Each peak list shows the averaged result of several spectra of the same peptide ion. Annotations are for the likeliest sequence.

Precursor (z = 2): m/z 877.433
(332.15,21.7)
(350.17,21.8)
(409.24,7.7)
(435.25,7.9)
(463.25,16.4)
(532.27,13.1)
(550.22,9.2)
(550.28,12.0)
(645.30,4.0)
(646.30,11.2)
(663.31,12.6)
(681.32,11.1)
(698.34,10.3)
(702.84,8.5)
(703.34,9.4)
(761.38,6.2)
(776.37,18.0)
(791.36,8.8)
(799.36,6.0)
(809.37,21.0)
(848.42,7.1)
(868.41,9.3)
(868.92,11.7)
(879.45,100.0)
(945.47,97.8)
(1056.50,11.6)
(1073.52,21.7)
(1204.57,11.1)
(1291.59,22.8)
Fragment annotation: 409.24 (y3 +YVK), 761.38 (y6 +SQH), 848.42 (y7 +S), 945.47 (y8 +P), 1073.52 (y9 +Q), 1204.57 (y10 +M), 1291.59 (y11 +S), 646.30 (y11(2+)), 702.84 (y12(2+) +I), 776.37 (y13(2+) +F), 350.17 (b3 +TTF), 463.25 (b4 +I), 550.28 (b5 +S), 681.32 (b6 +M), 809.37 (b7 +Q), 1056.50 (y9-NH3), 332.15 (b3-H2O), 532.27 (b5-H2O), 663.31 (b6-H2O), 791.36 (b7-H2O), 435.25 (a4), 868.41 (prec-H2O(2+)), 703.34 (y12(2+)+i), 868.92 (prec-H2O(2+)+i)
Best candidate: TTFISMQPSSQHYVK (firm, 99%)
Modified residues: none; Elemental formula: C78H120N20O24S; Calculated mass: 1752.8505 Da; Intensity explained: 76%; Bonds covered: 9 of 14; Order taken from the database: S10-H12, Y13-K15

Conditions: Derived from Zea mays. Precursors were fragmented using CID.